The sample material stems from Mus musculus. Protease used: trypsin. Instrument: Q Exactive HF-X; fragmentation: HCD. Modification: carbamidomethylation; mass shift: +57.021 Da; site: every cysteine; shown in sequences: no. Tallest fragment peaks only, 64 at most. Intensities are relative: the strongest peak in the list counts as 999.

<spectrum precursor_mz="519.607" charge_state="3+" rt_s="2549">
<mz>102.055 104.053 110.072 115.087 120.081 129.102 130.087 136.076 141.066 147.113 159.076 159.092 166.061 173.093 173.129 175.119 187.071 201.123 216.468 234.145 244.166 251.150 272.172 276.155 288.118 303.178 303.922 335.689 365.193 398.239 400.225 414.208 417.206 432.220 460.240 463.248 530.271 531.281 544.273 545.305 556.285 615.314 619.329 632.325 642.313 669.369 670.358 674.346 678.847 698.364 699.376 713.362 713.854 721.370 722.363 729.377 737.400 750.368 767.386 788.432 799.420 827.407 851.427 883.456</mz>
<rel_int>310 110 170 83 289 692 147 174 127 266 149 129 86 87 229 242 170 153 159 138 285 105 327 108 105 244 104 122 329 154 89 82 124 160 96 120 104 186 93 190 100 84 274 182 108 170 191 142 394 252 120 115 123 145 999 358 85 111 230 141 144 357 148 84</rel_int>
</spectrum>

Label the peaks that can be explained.
722.36 [y12(2+)], 678.85 [y11(2+)], 102.06 [imm E], 303.18 [y2], 175.12 [y1], 173.13 [a2], 545.31 [y4], 432.22 [y3], 201.12 [b2], 674.35 [y5], 713.85 [y12-NH3(2+)], 713.36 [y12-H2O(2+)], 737.40 [b7-NH3], 883.46 [b8], 414.21 [y3-H2O]

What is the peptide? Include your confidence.
LSQRPTAEELEQR 99%
Likely co-fragmented peptide: MLREPAEPTASEPK, 3+, precursor 519.26. Ions: 147.11 [y1], 244.17 [y2], 460.24 [y4], 531.28 [y5], 632.33 [y6], 698.36 [b6], 729.38 [y7], 827.41 [b7]